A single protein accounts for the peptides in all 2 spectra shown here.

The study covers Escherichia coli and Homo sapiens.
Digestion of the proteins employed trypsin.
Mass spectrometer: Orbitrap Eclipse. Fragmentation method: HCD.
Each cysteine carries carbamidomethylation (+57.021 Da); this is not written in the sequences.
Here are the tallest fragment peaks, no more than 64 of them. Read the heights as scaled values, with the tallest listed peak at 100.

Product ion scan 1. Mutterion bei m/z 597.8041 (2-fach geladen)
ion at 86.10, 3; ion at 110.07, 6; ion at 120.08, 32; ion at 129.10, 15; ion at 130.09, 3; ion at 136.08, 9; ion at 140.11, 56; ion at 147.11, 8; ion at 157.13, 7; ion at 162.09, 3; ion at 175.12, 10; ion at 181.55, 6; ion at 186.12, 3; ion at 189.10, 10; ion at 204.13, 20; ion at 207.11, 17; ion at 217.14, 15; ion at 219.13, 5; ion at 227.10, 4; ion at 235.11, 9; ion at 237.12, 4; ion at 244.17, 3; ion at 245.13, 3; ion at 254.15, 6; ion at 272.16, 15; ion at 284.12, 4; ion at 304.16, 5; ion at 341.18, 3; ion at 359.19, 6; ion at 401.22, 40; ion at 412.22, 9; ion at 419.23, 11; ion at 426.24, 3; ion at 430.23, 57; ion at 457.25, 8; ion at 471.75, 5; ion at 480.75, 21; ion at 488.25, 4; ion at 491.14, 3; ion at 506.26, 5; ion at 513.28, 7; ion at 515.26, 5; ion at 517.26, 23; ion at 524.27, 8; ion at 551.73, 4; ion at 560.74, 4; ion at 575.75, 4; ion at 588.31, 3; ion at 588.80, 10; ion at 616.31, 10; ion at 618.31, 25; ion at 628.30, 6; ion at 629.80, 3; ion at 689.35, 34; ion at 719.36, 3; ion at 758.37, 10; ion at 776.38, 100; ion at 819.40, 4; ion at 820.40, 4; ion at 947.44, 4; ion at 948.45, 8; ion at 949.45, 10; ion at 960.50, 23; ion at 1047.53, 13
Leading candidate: FSK[+56.0262]SATSPEGK (0.90)
Ions assigned:
ion at 86.10, 3 ?; ion at 110.07, 6 ?; ion at 120.08, 32 immonium F; ion at 129.10, 15 y1-H2O; ion at 130.09, 3 y1-NH3; ion at 136.08, 9 ?; ion at 140.11, 56 ?; ion at 147.11, 8 y1; ion at 157.13, 7 ?; ion at 162.09, 3 ?; ion at 175.12, 10 ?; ion at 181.55, 6 ?; ion at 186.12, 3 y2-H2O; ion at 189.10, 10 ?; ion at 204.13, 20 y2; ion at 207.11, 17 a2; ion at 217.14, 15 ?; ion at 219.13, 5 ?; ion at 227.10, 4 int. PE; ion at 235.11, 9 b2; ion at 237.12, 4 ?; ion at 244.17, 3 int. SK[+56.0262]-CO; ion at 245.13, 3 ?; ion at 254.15, 6 int. SK[+56.0262]-H2O; ion at 272.16, 15 int. SK[+56.0262]; ion at 284.12, 4 int. PEG; ion at 304.16, 5 ?; ion at 341.18, 3 int. SK[+56.0262]S-H2O; ion at 359.19, 6 int. SK[+56.0262]S; ion at 401.22, 40 b3-H2O; ion at 412.22, 9 y4-H2O; ion at 419.23, 11 b3; ion at 426.24, 3 ?; ion at 430.23, 57 y4; ion at 457.25, 8 ?; ion at 471.75, 5 y9-H2O(2+); ion at 480.75, 21 y9(2+); ion at 488.25, 4 b4-H2O; ion at 491.14, 3 ?; ion at 506.26, 5 b4; ion at 513.28, 7 ?; ion at 515.26, 5 y10-H2O(2+); ion at 517.26, 23 y5; ion at 524.27, 8 y10(2+); ion at 551.73, 4 ?; ion at 560.74, 4 ?; ion at 575.75, 4 ?; ion at 588.31, 3 ?; ion at 588.80, 10 prec-H2O(2+); ion at 616.31, 10 ?; ion at 618.31, 25 y6; ion at 628.30, 6 ?; ion at 629.80, 3 ?; ion at 689.35, 34 y7; ion at 719.36, 3 ?; ion at 758.37, 10 y8-H2O; ion at 776.38, 100 y8; ion at 819.40, 4 ?; ion at 820.40, 4 ?; ion at 947.44, 4 ?; ion at 948.45, 8 ?; ion at 949.45, 10 ?; ion at 960.50, 23 y9; ion at 1047.53, 13 y10

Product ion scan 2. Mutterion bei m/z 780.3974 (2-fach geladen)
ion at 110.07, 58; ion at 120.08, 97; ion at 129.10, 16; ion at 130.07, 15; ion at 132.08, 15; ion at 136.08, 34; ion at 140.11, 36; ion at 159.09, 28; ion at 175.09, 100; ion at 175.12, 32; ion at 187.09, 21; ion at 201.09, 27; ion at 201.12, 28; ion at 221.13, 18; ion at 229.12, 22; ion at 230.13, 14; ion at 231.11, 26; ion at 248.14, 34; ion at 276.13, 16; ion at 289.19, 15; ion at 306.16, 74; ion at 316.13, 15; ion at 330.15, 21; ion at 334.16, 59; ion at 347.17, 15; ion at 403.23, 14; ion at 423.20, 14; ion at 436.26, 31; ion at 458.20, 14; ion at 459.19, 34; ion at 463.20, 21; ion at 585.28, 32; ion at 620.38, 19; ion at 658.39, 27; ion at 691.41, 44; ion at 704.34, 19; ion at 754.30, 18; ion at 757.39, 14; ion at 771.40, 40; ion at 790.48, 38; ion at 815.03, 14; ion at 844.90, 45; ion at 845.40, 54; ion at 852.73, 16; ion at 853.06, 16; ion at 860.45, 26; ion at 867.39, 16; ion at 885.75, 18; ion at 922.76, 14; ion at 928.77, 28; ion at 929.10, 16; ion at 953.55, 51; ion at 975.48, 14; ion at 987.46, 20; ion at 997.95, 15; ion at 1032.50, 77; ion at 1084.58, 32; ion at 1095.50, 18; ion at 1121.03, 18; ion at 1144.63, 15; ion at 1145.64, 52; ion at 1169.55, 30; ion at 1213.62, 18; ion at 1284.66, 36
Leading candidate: QFAEMYVAK[+56.0262]FAAK (0.90)
Ions assigned:
ion at 110.07, 58 ?; ion at 120.08, 97 immonium F; ion at 129.10, 16 y1-H2O; ion at 130.07, 15 ?; ion at 132.08, 15 ?; ion at 136.08, 34 immonium Y; ion at 140.11, 36 ?; ion at 159.09, 28 ?; ion at 175.09, 100 ?; ion at 175.12, 32 ?; ion at 187.09, 21 ?; ion at 201.09, 27 ?; ion at 201.12, 28 y2-NH3; ion at 221.13, 18 ?; ion at 229.12, 22 ?; ion at 230.13, 14 ?; ion at 231.11, 26 ?; ion at 248.14, 34 a2; ion at 276.13, 16 b2; ion at 289.19, 15 y3; ion at 306.16, 74 ?; ion at 316.13, 15 ?; ion at 330.15, 21 b3-NH3; ion at 334.16, 59 ?; ion at 347.17, 15 b3; ion at 403.23, 14 int. AK[+56.0262]F; ion at 423.20, 14 ?; ion at 436.26, 31 y4; ion at 458.20, 14 b4-H2O; ion at 459.19, 34 b4-NH3; ion at 463.20, 21 ?; ion at 585.28, 32 ?; ion at 620.38, 19 y5; ion at 658.39, 27 ?; ion at 691.41, 44 y6; ion at 704.34, 19 ?; ion at 754.30, 18 ?; ion at 757.39, 14 ?; ion at 771.40, 40 prec-H2O(2+); ion at 790.48, 38 y7; ion at 815.03, 14 ?; ion at 844.90, 45 ?; ion at 845.40, 54 ?; ion at 852.73, 16 ?; ion at 853.06, 16 ?; ion at 860.45, 26 ?; ion at 867.39, 16 ?; ion at 885.75, 18 ?; ion at 922.76, 14 ?; ion at 928.77, 28 ?; ion at 929.10, 16 ?; ion at 953.55, 51 y8; ion at 975.48, 14 ?; ion at 987.46, 20 ?; ion at 997.95, 15 ?; ion at 1032.50, 77 ?; ion at 1084.58, 32 y9; ion at 1095.50, 18 ?; ion at 1121.03, 18 ?; ion at 1144.63, 15 ?; ion at 1145.64, 52 ?; ion at 1169.55, 30 ?; ion at 1213.62, 18 y10; ion at 1284.66, 36 y11

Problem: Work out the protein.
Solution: Elongation factor 2 (EEF2, P13639, Homo sapiens).

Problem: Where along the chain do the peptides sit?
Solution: QFAEMYVAKFAAK (227-239), FSKSATSPEGK (273-283).

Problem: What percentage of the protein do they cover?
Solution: 3% coverage, from 24 of 858 residues.